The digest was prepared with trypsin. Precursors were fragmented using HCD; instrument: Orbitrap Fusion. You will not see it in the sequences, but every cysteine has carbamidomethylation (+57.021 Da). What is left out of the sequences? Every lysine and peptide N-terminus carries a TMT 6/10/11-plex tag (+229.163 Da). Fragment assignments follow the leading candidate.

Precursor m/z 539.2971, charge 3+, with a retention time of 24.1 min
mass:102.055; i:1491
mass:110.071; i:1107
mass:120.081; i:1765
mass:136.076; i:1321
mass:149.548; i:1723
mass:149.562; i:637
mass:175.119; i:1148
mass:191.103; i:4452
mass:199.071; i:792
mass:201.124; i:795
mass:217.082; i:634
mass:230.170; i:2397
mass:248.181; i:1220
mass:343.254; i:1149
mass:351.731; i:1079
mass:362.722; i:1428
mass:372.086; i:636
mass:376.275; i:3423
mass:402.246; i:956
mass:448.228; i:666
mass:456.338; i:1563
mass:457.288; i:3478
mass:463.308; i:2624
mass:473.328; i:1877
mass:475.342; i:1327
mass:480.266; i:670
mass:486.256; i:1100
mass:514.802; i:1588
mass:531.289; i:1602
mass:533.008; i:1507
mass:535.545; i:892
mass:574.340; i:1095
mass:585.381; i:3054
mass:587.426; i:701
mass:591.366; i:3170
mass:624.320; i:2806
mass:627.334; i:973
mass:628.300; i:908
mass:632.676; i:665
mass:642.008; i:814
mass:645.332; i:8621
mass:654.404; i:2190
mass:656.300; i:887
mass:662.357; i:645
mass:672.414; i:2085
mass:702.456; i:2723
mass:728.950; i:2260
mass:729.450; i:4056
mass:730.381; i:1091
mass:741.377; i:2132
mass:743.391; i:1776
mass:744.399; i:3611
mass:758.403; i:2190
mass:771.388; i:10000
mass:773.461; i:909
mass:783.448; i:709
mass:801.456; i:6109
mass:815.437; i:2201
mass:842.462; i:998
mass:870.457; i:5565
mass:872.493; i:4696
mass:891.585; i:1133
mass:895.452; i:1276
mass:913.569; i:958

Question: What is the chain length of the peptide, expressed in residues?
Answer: Peptide length = 12 residues.

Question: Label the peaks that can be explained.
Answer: 102.055 [imm. E]; 175.119 [y1]; 230.170 [tag ion]; 343.254 [b1]; 402.246 [y3]; 456.338 [b2]; 531.289 [y4]; 585.381 [b3]; 628.300 [y5-NH3]; 645.332 [y5]; 654.404 [b4-H2O]; 672.414 [b4]; 744.399 [y6]; 773.461 [a5]; 783.448 [b5-H2O]; 801.456 [b5]; 815.437 [y7]; 872.493 [b6]

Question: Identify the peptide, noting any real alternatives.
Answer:
#1 LLESEAVNENLR	0.90

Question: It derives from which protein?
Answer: Kinesin-like protein KIF21A (KIF21A, Q7Z4S6), residues 493 to 504.

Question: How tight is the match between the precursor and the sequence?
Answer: The mass error is -5.3 ppm, as the calculated m/z is 539.2999.